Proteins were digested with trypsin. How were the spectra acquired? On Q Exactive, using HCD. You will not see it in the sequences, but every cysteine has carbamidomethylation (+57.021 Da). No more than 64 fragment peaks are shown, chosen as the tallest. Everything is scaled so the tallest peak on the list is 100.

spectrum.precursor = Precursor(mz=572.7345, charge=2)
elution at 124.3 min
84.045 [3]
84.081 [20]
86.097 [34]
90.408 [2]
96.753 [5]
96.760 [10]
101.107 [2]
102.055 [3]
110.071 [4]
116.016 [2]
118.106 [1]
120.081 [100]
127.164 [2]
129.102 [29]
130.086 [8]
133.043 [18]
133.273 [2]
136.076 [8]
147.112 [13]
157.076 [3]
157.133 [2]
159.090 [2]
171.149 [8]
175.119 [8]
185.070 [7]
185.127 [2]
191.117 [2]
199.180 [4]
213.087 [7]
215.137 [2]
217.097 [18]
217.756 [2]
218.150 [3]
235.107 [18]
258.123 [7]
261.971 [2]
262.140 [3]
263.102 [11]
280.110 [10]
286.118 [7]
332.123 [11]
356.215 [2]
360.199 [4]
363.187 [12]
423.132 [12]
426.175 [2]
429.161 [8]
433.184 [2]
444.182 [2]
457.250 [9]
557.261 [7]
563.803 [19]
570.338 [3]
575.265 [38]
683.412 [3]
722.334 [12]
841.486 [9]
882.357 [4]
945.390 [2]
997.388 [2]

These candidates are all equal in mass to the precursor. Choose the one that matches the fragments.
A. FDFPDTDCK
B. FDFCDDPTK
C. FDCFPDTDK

C fits best.

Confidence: almost certain, 99%
Fragment annotation:
imm K-NH3 84.081
imm K 101.107
imm F 120.081
y1-H2O 129.102
y1-NH3 130.086
imm C(cam) 133.043
y1 147.112
internal PD 213.087
a2 235.107
y2 262.140
b2 263.102
y3 363.187
b3 423.132
internal PDTD 429.161
y5-H2O 557.261
y5 575.265
y6 722.334
y7 882.357
y8 997.388